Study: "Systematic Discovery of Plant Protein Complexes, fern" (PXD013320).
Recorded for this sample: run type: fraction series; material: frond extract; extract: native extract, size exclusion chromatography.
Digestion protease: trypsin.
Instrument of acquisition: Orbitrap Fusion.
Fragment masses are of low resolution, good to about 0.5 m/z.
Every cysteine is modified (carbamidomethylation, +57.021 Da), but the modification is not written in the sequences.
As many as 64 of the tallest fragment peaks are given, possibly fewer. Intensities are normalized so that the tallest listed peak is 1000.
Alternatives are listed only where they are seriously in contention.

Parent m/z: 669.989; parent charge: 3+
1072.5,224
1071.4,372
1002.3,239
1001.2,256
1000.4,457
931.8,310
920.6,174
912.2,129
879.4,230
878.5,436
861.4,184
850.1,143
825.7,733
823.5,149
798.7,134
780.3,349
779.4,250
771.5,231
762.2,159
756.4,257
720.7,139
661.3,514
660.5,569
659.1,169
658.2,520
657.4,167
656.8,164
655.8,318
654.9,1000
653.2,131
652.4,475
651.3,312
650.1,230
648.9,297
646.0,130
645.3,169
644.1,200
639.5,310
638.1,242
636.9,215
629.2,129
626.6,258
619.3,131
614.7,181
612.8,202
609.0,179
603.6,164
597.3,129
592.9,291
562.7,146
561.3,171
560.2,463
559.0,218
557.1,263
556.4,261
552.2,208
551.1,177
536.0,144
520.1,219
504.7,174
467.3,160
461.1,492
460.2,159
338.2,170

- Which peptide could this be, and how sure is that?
  1) GKAPITQQLADESDEDYK - confident, 99%

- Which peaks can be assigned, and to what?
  {"467.3": "b5", "562.7": "b11^2", "592.9": "y10^2", "651.3": "y17^3", "756.4": "y6", "771.5": "y13^2", "850.1": "b16^2", "912.2": "y16^2", "931.8": "b17^2", "1000.4": "y8", "1001.2": "y8 M+1", "1071.4": "y9", "1072.5": "y9 M+1"}

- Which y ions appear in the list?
  y6, y8, y9, y10, y13, y16 and y17.

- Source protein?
  NAD-dependent epimerase/dehydratase domain-containing protein (KP509_11G048000, A0A8T2TU57), residues 106 to 123.

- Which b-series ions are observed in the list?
  b5, b11, b16 and b17.

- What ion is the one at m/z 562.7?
  m/z 562.7: b11^2, the first 11 residues (GKAPITQQLAD), charge 2+.